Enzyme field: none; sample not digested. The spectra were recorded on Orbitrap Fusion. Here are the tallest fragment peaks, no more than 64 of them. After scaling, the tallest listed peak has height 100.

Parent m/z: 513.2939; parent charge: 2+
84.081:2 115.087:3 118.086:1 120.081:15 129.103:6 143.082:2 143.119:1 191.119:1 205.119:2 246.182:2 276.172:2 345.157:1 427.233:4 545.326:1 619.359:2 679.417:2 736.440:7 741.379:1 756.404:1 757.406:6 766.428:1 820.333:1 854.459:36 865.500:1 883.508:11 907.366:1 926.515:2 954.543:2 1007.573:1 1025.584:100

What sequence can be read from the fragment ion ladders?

Neutral precursor mass: 1024.573 Da, from m/z 513.2939 at charge 2+.

The y series goes from the C-terminus, and its starting value is water plus a proton (19.018):
y1 118.086: +99.068 = V
y2 246.182: +128.096 = K
y? 679.417: +433.235 = residues not identified by this step
y? 736.440: +57.023 = G
y? 883.508: +147.068 = F
y? 954.543: +71.035 = A
Interval from the last y ion to the full peptide (MH+): 71.04 = A

That gives AAFG(433.235 Da)KV; these steps do not settle the rest.

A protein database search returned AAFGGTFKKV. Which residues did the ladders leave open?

433.235 Da is GTFK, whose residues add up to 433.233.
The peptide's calculated mass is 1024.571 Da.

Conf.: high
Ions assigned: 84.08 immonium K-NH3, 115.09 a2, 118.09 y1, 120.08 immonium F, 143.08 b2, 246.18 y2, 679.42 y6, 736.44 y7, 865.50 y8-H2O, 883.51 y8, 954.54 y9, 1025.58 precursor